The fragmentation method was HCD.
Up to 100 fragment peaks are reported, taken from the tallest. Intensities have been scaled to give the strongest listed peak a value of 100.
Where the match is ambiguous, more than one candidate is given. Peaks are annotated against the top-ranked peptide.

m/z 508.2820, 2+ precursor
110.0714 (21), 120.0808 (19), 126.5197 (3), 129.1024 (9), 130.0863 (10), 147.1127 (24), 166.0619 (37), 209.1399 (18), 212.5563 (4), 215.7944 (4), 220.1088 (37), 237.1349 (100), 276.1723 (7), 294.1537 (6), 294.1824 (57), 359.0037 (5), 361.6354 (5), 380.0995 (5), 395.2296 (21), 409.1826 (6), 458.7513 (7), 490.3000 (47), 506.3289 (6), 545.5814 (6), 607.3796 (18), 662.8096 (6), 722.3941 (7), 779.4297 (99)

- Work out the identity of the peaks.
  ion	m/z
y1	147.11
y2	294.18
y3	395.23
y5	607.38
y7	779.43
y8++	458.75
b2	237.13
b3	294.15
b4	409.18
b7	722.39
y1-H2O	129.10
y1-NH3	130.09
y2-H2O	276.17
y4-H2O	490.30
a2	209.14
H immonium	110.07
F immonium	120.08

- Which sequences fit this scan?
  VHGDVLTFK
Certainty: 0.99
Close rivals: none

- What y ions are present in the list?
  y1, y2, y3, y5, y7 and y8.

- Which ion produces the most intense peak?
  For m/z 237.1349, the assignment is b2: the first 2 residues (VH), charge 1+.

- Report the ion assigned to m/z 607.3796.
  It is y5 at m/z 607.3796: the last 5 residues (VLTFK), charge 1+.

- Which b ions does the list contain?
  b2, b3, b4 and b7.